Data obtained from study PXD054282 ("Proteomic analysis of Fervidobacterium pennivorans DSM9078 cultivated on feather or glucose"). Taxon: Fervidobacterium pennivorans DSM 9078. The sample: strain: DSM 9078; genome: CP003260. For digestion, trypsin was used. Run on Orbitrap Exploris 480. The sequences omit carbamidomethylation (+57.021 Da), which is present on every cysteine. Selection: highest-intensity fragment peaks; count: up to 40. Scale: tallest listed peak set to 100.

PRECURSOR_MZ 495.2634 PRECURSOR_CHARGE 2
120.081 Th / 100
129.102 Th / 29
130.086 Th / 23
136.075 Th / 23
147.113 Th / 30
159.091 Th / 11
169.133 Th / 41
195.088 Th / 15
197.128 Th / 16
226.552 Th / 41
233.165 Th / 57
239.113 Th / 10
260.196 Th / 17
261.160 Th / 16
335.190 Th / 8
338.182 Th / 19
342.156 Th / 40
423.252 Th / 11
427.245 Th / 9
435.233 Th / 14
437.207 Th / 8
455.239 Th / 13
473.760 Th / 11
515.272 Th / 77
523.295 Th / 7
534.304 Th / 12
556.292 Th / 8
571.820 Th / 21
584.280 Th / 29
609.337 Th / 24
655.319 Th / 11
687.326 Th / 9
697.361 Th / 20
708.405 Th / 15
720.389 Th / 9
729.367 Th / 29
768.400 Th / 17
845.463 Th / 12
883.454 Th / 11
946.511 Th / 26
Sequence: no peptide assigned
Precursor neutral mass: 988.512 Da